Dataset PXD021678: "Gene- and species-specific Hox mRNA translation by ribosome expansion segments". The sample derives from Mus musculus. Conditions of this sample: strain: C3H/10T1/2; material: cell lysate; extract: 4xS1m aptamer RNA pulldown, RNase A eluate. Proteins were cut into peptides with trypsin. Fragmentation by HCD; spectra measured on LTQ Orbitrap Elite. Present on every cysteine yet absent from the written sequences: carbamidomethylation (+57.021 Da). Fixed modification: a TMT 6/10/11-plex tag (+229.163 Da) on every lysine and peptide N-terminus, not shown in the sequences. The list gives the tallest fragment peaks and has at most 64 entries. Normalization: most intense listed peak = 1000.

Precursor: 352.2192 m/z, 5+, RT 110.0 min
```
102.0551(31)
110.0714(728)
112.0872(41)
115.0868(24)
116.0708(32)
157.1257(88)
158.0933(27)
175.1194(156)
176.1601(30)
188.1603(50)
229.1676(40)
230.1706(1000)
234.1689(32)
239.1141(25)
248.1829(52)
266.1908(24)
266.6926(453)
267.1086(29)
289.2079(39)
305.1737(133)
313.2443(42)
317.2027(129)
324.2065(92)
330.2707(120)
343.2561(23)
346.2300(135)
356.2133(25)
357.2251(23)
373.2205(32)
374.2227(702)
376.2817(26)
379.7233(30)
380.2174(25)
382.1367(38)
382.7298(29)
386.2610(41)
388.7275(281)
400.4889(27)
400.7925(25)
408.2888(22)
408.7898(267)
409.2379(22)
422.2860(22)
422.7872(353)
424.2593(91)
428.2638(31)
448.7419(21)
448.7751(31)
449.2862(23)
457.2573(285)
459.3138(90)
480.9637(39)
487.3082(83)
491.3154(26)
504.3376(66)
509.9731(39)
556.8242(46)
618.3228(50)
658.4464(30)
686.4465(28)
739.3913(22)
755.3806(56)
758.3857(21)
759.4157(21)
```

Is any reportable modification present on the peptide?
No, none to report.

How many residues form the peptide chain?
Peptide length = 9 residues.

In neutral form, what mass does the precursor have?
1756.060 Da, i.e. (m/z − 1.00728) × 5.

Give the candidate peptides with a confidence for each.
1) SGLKHEDKR, 0.99

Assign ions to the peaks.
175.1194 y1 +R, 266.6926 y2++ +K, 324.2065 y3++ +D, 388.7275 y4++ +E, 457.2573 y5++ +H, 305.1737 y5+++, 424.2593 y6+++ +K, 480.9637 y8+++ +GL, 317.2027 b1 +S, 374.2227 b2 +G, 487.3082 b3 +L, 422.7872 b4++ +K, 491.3154 b5++ +H, 409.2379 b7+++ +ED, 158.0933 y1-NH3, 759.4157 y4-NH3, 379.7233 y4-H2O++, 380.2174 y4-NH3++, 448.7419 y5-NH3++, 356.2133 b2-H2O, 289.2079 a1, 346.2300 a2, 459.3138 a3, 239.1141 HE-CO internal, 267.1086 HE internal, 382.1367 HED internal, 739.3913 KHED internal, 102.0551 imm(E), 110.0714 imm(H), 112.0872 imm(R-NH3), 230.1706 whole tag

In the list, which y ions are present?
y1, y2, y3, y4, y5, y6 and y8.

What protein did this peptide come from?
SERPINE1 mRNA-binding protein 1 (Serbp1, Q9CY58), residues 208 to 216.